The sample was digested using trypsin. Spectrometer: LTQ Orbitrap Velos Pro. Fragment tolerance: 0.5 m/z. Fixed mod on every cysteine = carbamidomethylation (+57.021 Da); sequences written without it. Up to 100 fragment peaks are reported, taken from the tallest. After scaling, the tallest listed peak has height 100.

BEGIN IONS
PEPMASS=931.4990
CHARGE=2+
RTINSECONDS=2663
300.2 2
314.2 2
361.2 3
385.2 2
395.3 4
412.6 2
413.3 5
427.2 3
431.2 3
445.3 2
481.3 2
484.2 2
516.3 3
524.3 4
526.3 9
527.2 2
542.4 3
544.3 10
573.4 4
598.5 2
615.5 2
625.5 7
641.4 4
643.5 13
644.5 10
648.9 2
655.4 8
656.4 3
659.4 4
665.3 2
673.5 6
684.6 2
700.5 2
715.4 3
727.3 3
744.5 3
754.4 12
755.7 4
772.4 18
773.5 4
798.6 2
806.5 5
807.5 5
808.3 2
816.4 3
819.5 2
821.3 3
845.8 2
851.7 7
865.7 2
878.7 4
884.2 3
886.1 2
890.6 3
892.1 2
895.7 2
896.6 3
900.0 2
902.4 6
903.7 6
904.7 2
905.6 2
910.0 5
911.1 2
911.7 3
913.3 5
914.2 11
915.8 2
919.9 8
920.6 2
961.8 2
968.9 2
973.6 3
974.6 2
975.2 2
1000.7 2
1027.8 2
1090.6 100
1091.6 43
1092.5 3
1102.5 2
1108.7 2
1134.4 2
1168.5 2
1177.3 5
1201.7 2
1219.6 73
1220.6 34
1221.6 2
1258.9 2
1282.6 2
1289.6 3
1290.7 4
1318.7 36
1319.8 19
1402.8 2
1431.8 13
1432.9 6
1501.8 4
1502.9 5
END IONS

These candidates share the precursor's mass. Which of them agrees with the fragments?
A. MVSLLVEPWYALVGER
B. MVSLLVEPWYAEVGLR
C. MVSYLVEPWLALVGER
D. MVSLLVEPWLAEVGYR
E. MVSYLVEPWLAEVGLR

A

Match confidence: high, 99%
Identified fragments: y9+ (1090.6), y10+ (1219.6), y9+ iso1 (1091.6), y11+ (1318.7), y10+ iso1 (1220.6), y11+ iso1 (1319.8), b7+ (772.4), y12+ (1431.8), b6+ (643.5), b7-H2O+ (754.4), b5+ (544.3), b5-H2O+ (526.3), b6-H2O+ (625.5), y12+ iso1 (1432.9), y7+ (807.5), b13+ iso1 (1502.9), b4-H2O+ (413.3), b13+ (1501.8), y5+ (573.4), b7+ iso1 (773.5), a7+ (744.5), y3+ (361.2), b4+ (431.2), b11+ (1289.6), a5+ (516.3), b5-H2O+ iso1 (527.2), b12+ (1402.8), a6+ (615.5), y7+ iso1 (808.3)